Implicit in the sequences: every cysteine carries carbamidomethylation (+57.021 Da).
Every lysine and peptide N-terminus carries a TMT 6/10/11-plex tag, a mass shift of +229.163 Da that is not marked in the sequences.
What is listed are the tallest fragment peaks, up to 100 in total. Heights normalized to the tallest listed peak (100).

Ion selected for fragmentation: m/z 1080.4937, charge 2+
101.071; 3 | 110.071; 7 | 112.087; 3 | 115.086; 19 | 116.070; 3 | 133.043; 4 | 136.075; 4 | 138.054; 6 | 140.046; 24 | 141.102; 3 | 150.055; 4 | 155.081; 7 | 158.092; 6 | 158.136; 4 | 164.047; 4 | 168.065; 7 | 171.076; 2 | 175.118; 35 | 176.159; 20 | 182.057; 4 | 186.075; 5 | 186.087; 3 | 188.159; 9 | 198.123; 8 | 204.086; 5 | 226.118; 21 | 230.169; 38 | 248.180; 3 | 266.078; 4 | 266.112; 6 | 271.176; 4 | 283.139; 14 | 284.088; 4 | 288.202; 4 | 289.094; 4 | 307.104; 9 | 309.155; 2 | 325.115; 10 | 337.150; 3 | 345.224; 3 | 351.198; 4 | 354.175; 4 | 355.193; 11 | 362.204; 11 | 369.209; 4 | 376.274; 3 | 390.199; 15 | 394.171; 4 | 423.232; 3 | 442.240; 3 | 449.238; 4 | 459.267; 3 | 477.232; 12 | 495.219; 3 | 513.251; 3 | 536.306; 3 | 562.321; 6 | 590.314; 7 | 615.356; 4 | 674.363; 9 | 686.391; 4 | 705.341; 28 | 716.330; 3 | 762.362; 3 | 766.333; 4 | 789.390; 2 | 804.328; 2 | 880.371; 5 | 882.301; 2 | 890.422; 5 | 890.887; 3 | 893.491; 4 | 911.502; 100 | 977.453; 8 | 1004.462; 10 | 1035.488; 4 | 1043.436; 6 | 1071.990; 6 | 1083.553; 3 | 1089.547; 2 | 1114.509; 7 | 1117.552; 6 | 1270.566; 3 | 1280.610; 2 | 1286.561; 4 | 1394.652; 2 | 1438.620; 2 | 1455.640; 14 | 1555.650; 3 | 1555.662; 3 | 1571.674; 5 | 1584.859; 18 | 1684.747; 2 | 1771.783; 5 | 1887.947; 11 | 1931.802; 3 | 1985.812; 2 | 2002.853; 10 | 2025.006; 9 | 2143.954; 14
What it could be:
1) CSLDGQNIYNGCCTLR (prob. 99%)
Monoisotopic mass: 2158.9761 Da
Error: -1.5 ppm
Explained intensity: 32%
Cleavages seen: 12 of 15
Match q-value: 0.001
Protein match: RRM domain-containing protein (NEMVEDRAFT_v1g96464, A7RXA3)
Organism: Nematostella vectensis
Fragment ions: imm(Q) at 101.071, imm(R-NH3) at 112.087, imm(C(cam)) at 133.043, imm(Y) at 136.075, y1-NH3 at 158.092, y1 at 175.118, whole tag at 230.169, y2-NH3 at 271.176, y2 at 288.202, a1 at 362.204, b1 at 390.199, a2 at 449.238, b2 at 477.232, a3 at 562.321, b3 at 590.314, b4 at 705.341, b5 at 762.362, y6 at 766.333, y7 at 880.371, b6 at 890.422, b7 at 1004.462, y8 at 1043.436, a8 at 1089.547, b8 at 1117.552, y10 at 1270.566, b9 at 1280.610, b10 at 1394.652, y12-NH3 at 1438.620, y12 at 1455.640

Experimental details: Sample source (organism): Nematostella vectensis. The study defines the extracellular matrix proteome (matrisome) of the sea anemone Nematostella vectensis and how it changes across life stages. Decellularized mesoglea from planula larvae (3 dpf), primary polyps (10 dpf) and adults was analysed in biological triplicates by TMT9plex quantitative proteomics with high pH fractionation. Protein digestion was performed with trypsin. Instrument of acquisition: Q Exactive.